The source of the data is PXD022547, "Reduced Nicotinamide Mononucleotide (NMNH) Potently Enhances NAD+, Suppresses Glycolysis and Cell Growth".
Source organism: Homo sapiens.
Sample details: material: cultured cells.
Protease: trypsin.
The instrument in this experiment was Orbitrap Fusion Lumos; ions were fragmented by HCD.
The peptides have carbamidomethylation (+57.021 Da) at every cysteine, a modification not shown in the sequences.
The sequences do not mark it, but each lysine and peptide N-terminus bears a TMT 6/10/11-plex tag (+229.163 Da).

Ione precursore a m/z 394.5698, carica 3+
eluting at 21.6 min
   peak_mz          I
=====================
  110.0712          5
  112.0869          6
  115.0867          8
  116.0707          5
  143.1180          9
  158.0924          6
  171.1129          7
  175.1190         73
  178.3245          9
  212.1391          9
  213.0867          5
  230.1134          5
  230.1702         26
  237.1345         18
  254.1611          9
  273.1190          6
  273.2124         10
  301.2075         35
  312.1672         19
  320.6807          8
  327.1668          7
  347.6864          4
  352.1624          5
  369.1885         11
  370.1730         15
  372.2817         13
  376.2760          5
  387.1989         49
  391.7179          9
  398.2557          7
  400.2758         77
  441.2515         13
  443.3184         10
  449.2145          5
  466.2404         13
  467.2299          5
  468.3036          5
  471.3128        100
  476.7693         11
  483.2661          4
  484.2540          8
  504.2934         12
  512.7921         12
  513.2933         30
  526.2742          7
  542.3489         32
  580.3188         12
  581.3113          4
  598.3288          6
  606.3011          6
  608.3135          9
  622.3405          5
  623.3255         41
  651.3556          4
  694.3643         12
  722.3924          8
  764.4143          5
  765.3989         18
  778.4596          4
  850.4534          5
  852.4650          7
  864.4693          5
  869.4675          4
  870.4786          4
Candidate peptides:
#1 AVAAPRPDR (99%)
Calculated monoisotopic mass: 1180.6879 Da | Precursor error: -0.3 ppm | Explained intensity: 75% | Bond coverage: 6 of 8 | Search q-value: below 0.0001 | Source protein: Cold shock domain-containing protein E1 (CSDE1, O75534) | Location: 744-752 | Organism: Homo sapiens
Matched peaks: 112.0869 is imm R-NH3 | 143.1180 is int(VA-CO) | 158.0924 is y1-NH3 | 171.1129 is int(VA) | 175.1190 is y1 | 213.0867 is int(PD) | 230.1702 is cleaved tag | 254.1611 is int(PR) | 273.1190 is y2-NH3 | 273.2124 is a1 | 301.2075 is b1 | 312.1672 is y5-NH3++ | 320.6807 is y5++ | 347.6864 is y6-NH3++ | 369.1885 is y3-H2O | 370.1730 is y3-NH3 | 372.2817 is a2 | 387.1989 is y3 | 391.7179 is y7++ | 398.2557 is b6++ | 400.2758 is b2 | 441.2515 is y8++ | 443.3184 is a3 | 466.2404 is int(PRPD) | 471.3128 is b3 | 504.2934 is b8++ | 526.2742 is y4-NH3 | 542.3489 is b4 | 622.3405 is y5-H2O | 623.3255 is y5-NH3 | 694.3643 is y6-NH3 | 764.4143 is y7-H2O | 765.3989 is y7-NH3 | 864.4693 is y8-NH3